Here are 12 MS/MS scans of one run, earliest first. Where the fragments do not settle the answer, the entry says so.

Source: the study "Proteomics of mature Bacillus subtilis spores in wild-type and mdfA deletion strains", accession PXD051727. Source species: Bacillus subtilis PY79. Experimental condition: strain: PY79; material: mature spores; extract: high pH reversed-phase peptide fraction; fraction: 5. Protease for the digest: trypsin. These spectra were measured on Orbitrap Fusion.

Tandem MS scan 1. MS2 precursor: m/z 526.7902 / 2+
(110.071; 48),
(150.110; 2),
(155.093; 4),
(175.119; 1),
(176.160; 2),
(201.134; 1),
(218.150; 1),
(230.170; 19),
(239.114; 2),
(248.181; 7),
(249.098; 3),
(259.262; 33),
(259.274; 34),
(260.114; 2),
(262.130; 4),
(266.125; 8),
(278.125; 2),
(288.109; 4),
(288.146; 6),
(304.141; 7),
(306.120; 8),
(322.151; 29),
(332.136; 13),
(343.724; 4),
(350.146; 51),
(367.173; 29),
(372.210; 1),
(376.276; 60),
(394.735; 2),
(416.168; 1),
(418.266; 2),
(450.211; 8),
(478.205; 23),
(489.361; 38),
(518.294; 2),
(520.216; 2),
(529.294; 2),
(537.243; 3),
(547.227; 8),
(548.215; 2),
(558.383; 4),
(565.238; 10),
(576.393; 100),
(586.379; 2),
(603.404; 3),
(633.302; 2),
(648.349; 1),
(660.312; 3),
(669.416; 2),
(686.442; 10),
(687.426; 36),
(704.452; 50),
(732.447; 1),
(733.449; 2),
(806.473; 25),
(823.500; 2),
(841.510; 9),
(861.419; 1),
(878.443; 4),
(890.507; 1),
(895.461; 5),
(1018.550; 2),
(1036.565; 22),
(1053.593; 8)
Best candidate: no reliable match

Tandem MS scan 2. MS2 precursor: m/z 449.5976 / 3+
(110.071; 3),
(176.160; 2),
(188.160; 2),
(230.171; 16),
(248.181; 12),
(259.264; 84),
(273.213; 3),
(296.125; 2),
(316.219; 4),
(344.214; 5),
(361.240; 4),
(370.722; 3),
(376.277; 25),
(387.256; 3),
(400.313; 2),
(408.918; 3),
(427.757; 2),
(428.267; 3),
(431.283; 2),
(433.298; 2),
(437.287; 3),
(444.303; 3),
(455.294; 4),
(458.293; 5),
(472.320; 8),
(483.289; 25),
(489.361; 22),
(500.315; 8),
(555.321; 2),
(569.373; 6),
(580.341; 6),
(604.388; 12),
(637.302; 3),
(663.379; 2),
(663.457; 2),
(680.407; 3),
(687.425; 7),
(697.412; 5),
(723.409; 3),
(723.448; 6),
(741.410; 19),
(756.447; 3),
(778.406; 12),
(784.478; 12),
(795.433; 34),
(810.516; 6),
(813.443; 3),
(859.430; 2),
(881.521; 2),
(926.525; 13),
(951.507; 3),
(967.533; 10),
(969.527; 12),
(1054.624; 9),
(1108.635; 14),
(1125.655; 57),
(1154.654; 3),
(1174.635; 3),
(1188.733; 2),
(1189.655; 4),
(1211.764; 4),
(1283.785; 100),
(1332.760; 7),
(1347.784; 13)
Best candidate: unknown

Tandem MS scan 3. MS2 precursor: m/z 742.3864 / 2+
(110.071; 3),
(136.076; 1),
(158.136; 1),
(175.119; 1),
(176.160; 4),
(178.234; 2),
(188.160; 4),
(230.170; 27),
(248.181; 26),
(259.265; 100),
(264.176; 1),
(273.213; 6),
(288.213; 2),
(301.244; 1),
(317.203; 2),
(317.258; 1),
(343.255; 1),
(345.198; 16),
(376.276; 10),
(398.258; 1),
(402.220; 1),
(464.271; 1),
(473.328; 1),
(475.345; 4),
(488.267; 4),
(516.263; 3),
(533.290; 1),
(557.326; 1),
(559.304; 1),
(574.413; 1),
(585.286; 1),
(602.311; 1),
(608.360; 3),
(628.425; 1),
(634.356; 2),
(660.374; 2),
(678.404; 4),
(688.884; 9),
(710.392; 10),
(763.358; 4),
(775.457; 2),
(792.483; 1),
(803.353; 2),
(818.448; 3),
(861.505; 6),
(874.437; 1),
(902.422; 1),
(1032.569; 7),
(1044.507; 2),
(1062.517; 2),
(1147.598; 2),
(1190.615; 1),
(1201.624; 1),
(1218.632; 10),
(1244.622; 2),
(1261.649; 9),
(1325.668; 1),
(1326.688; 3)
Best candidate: unassigned

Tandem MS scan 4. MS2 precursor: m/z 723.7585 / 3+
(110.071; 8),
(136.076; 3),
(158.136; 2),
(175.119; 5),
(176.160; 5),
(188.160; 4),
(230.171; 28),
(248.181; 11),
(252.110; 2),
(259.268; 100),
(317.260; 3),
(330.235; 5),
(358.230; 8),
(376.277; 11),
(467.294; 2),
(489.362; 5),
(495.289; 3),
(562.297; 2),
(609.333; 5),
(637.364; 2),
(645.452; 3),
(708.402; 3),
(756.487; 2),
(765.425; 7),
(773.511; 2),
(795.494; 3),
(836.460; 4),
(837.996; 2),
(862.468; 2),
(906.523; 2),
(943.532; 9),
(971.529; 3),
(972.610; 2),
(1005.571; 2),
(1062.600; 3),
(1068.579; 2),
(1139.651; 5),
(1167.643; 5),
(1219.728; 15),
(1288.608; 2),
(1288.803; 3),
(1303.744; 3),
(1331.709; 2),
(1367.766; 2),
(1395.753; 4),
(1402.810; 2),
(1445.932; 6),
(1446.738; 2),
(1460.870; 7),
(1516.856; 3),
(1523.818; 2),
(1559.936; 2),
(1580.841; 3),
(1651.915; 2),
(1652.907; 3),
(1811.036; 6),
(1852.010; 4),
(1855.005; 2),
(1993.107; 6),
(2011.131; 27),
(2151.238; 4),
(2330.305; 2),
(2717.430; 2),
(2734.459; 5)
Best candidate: no reliable match

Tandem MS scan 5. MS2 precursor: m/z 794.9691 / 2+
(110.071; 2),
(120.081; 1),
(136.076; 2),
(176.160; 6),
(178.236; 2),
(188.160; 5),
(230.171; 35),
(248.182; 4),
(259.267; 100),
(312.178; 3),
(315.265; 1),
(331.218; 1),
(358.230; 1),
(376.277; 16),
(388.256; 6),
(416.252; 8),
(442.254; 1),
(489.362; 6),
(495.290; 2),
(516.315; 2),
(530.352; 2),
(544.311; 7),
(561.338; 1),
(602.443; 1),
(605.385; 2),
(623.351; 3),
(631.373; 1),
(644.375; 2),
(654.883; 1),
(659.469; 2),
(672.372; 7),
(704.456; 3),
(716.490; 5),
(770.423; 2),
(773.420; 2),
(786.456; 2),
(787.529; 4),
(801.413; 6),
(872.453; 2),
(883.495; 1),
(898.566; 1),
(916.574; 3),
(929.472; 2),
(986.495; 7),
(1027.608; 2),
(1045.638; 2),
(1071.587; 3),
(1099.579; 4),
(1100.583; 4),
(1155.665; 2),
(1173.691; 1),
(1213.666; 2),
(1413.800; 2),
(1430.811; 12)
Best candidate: [TMT6plex]-WQQEAGGLIK[TMT6plex] selected as M+1
Match probability: 0.90
PTMs: a TMT 6/10/11-plex tag on the N-terminus and a TMT 6/10/11-plex tag on K10
Peaks accounted for:
230.171  whole tag
376.277  y1
388.256  a1
416.252  b1
489.362  y2
516.315  a2
544.311  b2
602.443  y3
644.375  a3
659.469  y4
672.372  b3
716.490  y5
773.420  a4
787.529  y6
801.413  b4
872.453  b5
898.566  y7-H2O
916.574  y7
929.472  b6
986.495  b7
1027.608  y8-NH3
1071.587  a8
1099.579  b8
1100.583  b8 isotope
1155.665  y9-NH3

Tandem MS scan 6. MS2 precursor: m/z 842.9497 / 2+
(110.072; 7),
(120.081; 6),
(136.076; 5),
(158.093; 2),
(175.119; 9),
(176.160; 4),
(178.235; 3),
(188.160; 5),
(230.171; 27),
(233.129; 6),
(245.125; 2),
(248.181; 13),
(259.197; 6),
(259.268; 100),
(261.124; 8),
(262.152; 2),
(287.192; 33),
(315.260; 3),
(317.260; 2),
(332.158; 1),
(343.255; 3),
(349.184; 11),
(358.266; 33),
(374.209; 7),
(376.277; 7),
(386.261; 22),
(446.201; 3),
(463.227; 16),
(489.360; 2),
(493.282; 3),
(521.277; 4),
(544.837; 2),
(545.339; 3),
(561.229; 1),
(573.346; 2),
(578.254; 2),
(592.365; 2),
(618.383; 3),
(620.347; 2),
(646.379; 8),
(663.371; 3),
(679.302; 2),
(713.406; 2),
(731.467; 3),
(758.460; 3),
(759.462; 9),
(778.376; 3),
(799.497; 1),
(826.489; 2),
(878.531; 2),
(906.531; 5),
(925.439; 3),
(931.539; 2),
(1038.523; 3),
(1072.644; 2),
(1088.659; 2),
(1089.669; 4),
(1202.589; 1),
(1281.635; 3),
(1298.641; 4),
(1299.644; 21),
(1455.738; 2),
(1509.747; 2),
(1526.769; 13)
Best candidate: unknown

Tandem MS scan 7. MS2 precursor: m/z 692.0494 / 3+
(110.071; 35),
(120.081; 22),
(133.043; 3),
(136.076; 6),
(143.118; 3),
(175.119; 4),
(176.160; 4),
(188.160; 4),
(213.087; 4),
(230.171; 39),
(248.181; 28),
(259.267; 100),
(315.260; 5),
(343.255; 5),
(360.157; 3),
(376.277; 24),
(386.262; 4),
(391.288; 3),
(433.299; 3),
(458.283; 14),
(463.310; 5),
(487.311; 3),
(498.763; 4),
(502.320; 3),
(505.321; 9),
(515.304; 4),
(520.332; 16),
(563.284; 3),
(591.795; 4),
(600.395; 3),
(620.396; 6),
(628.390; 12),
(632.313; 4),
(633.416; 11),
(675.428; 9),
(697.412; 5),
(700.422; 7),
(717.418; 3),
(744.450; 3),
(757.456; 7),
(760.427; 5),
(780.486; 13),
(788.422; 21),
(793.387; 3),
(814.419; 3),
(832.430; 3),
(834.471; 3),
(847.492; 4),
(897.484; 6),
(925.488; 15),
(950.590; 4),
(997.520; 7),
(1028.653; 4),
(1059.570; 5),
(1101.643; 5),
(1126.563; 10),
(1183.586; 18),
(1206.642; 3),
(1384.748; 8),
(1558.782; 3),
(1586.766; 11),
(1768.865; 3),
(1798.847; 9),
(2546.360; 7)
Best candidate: [TMT6plex]-INGLC[Carbamidomethyl]HAEGIFLGSK[TMT6plex]
Match probability: 0.85
PTMs: a TMT 6/10/11-plex tag on the N-terminus, carbamidomethylation on C5 and a TMT 6/10/11-plex tag on K15
From protein: Uncharacterized FAD-linked oxidoreductase YvdP (yvdP, O06997)
Protein's organism: Bacillus subtilis
Peaks accounted for:
110.071  imm. H
120.081  imm. F
133.043  imm. C(cam)
230.171  whole tag
315.260  a1
343.255  b1
376.277  y1
463.310  y2
502.320  y3-H2O
520.332  y3
633.416  y4
780.486  y5
950.590  y7

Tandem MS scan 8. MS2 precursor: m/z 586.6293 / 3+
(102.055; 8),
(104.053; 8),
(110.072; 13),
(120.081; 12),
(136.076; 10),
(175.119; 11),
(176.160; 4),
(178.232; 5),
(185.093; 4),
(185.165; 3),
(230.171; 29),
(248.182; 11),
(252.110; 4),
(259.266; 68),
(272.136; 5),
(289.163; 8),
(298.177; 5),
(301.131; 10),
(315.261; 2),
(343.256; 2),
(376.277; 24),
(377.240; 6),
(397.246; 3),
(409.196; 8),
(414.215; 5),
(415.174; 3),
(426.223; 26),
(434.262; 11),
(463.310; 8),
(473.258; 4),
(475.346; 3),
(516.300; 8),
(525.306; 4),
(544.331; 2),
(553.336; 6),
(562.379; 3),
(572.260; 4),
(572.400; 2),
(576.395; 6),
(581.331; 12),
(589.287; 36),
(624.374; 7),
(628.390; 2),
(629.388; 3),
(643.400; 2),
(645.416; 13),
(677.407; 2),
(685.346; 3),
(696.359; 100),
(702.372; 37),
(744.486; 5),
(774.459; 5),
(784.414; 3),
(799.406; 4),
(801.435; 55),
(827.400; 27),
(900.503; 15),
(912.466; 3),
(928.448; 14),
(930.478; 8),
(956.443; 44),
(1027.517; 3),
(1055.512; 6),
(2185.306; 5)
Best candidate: unidentified
A peptide near this m/z would explain some peaks: [TMT6plex]-FGFDMEVLYHNR/3 at m/z 586.30, with y1 175.119, y2 289.163, y3 426.223, b2 434.262, b3 581.331, y4 589.287, b4 696.359, y5 702.372, y6 801.435, b5 827.400, y7 930.478, b6 956.443, b7 1055.512

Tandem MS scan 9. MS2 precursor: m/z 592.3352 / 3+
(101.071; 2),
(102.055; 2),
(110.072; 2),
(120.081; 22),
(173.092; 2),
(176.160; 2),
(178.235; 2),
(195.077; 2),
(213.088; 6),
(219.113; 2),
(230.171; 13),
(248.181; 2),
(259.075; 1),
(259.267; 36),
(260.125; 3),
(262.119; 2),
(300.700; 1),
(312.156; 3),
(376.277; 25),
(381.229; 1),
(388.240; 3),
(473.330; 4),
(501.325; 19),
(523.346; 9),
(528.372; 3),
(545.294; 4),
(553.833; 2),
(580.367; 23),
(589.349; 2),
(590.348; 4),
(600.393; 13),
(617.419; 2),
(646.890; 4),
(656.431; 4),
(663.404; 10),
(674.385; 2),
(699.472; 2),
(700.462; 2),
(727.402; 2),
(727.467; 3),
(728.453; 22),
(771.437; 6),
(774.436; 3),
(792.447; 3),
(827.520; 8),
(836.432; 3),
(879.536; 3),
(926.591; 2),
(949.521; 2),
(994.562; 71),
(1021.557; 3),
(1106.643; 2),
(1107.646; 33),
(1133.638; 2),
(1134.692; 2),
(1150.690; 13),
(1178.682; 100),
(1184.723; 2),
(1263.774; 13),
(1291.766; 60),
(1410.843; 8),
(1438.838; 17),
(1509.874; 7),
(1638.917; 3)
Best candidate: not identified
A peptide near this m/z would explain some peaks: [TMT6plex]-YK[TMT6plex]EDIALFAEM[Oxidation]GFK[TMT6plex]/4 at m/z 592.08, with y1 376.277, y2 523.346, y3 580.367, y4 727.402, b3 879.536, b4 994.562, b5 1107.646, b6 1178.682, b7 1291.766, b8 1438.838, b9 1509.874, b10 1638.917

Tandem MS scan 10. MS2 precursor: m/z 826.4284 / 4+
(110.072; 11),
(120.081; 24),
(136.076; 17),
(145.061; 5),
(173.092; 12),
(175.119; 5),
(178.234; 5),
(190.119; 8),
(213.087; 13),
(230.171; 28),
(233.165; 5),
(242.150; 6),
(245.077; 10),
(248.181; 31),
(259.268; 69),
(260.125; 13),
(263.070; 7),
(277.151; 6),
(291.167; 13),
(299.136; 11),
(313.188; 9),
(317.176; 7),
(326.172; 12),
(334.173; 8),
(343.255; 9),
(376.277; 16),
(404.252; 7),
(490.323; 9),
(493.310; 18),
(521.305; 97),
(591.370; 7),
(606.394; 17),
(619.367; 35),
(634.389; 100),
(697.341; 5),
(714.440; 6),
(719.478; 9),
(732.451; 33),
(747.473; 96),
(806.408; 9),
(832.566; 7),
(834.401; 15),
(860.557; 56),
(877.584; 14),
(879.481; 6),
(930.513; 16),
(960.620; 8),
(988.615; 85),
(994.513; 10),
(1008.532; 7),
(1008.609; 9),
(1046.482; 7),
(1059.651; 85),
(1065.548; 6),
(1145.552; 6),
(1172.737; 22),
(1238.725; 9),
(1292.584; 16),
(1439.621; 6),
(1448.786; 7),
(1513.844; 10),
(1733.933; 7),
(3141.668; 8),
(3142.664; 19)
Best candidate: not identified

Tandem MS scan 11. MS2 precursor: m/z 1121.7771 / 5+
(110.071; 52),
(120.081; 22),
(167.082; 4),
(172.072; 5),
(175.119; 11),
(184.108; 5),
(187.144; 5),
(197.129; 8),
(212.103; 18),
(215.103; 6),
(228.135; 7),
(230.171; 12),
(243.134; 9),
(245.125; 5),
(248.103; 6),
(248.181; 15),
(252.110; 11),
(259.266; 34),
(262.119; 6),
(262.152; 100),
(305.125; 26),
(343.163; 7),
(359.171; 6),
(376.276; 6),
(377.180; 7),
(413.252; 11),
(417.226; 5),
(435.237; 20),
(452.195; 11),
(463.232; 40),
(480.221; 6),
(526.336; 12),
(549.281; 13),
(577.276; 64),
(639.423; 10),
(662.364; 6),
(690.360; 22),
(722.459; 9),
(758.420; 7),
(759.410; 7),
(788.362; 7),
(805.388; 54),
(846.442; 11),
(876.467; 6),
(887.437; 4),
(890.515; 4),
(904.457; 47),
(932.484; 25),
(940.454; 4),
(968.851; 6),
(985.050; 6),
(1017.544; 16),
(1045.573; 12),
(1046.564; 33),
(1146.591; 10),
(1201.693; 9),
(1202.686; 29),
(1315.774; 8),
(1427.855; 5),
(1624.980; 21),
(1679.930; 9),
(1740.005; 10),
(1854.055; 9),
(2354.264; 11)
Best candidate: unknown

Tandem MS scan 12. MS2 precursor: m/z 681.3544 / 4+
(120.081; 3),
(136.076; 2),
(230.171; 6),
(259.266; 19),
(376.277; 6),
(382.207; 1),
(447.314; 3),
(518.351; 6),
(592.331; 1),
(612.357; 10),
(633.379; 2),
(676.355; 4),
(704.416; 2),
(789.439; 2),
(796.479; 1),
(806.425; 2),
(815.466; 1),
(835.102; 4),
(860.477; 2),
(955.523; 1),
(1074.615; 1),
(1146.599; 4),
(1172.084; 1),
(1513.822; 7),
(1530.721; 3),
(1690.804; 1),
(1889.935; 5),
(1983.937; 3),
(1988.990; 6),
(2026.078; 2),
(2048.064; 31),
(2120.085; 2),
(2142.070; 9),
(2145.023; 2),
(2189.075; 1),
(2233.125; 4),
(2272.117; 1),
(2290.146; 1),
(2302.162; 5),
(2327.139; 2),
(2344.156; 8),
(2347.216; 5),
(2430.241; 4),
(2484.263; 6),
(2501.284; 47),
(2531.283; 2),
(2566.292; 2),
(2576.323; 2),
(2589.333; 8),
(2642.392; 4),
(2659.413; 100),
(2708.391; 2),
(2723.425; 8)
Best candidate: no peptide assigned